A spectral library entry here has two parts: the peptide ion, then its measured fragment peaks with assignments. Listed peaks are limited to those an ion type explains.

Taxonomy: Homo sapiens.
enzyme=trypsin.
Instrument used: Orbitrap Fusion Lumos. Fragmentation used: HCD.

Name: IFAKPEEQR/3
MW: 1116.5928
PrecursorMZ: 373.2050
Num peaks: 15
120.080 20 imm. F
158.092 3 y1-NH3+
175.119 15 y1+
233.164 8 a2+
286.151 2 y2-NH3+
303.177 15 y2+
329.661 12 y5++
393.708 7 y6++
432.221 7 y3+
502.761 7 y8++
561.263 5 y4+
641.289 4 y5-NH3+
658.315 100 y5+
786.409 7 y6+
857.445 4 y7+
Confidence: 99%

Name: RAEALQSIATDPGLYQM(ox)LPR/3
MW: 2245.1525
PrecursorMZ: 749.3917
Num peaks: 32
175.119 6 y1+
268.165 6 int(PGL)
272.172 10 y2+
335.188 6 b6++
369.699 22 b7-H2O++
378.704 15 b7++
383.193 6 int(DPGL)
426.240 17 b8-H2O++
541.310 13 b5+
545.790 57 y9++
646.831 7 b13-H2O++
660.350 15 y5+
669.369 27 b6+
737.370 6 y13-NH3++
738.390 23 b7-H2O+
743.387 10 precursor-H2O+++
756.400 45 b7+
759.416 11 y6-CH4SO+
823.413 31 y6+
869.484 30 b8+
936.497 7 y7+
940.517 18 b9+
993.519 22 y8+
1026.573 30 y9-CH4SO+
1041.571 8 b10+
1090.571 100 y9+
1156.597 64 b11+
1205.595 17 y10+
1306.646 16 y11+
1310.666 12 b13+
1377.687 7 y12+
1423.760 8 b14+
Confidence: 99%

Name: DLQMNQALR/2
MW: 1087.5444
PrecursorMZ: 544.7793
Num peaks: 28
175.119 12 y1+
201.123 65 a2+
211.107 2 b2-H2O+
229.118 17 b2+
232.111 2 int(QM-CO)
242.150 2 int(LQ)
243.109 2 int(NQ)
260.106 2 int(QM)
288.203 7 y2+
292.662 1 y5-NH3++
301.175 2 y5++
329.182 1 a3+
339.167 2 b3-H2O+
357.177 12 b3+
359.240 12 y3+
374.149 3 int(QMN)
422.212 3 y7-NH3++
430.724 4 y7++
470.273 2 y4-NH3+
487.299 11 y4+
584.316 4 y5-NH3+
601.342 48 y5+
713.297 1 b6-NH3+
715.355 4 y6-NH3+
730.317 1 b6+
732.382 100 y6+
843.414 26 y7-NH3+
860.441 63 y7+
Confidence: 99%

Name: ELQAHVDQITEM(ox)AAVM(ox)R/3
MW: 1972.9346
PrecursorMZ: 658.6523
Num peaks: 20
175.119 55 y1+
421.225 27 y3+
492.261 44 y4+
499.299 28 y5-CH4SO+
559.286 25 b10-H2O++
563.298 78 y5+
579.285 23 b5+
646.337 35 y6-CH4SO+
710.334 76 y6+
775.377 52 b7-H2O+
821.365 25 y7-H2O+
839.372 60 y7+
876.424 34 y8-CH4SO+
903.447 82 b8-H2O+
904.431 22 b8-NH3+
921.443 100 b8+
940.426 37 y8+
1016.513 25 b9-H2O+
1034.528 43 b9+
1135.569 26 b10+
Confidence: 99%